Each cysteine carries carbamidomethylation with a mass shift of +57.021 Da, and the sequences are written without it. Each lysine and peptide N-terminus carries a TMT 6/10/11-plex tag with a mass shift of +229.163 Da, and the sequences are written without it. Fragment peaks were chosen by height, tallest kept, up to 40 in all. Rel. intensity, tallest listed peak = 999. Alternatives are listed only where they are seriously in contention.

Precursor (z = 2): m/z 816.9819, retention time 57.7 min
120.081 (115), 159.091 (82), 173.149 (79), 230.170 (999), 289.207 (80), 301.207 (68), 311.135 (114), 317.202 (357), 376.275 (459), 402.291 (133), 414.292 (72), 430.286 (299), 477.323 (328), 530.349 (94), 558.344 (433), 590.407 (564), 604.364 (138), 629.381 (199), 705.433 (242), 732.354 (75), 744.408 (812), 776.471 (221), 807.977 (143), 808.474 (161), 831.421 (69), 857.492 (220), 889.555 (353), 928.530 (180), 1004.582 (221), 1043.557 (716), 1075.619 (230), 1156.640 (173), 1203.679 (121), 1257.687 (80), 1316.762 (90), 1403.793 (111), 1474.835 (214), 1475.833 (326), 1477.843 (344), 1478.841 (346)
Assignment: SLQADLADITK (99%)
Chemical formula: C66[13C]8H127N15[15N]2O23
Calculated monoisotopic mass: 1631.9500 Da
Error: -0.4 ppm
Explained intensity: 79%
Bonds covered: 10 of 10
Measured neutral mass: 1631.949 Da
Ions assigned: 230.170 = cleaved tag; 289.207 = a1; 317.202 = b1; 376.275 = y1; 402.291 = a2; 430.286 = b2; 477.323 = y2; 530.349 = a3; 558.344 = b3; 590.407 = y3; 629.381 = b4; 705.433 = y4; 744.408 = b5; 776.471 = y5; 807.977 = precursor-H2O^2+; 808.474 = precursor-NH3^2+; 857.492 = b6; 889.555 = y6; 928.530 = b7; 1004.582 = y7; 1043.557 = b8; 1075.619 = y8; 1156.640 = b9; 1203.679 = y9; 1257.687 = b10; 1316.762 = y10

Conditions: The material is from Mus musculus. Sample details: strain: C57BL/6N; sex: male and female mixed in TMT set. The proteins were cleaved with trypsin. MS instrument: Orbitrap Exploris 240 | fragmentation: HCD.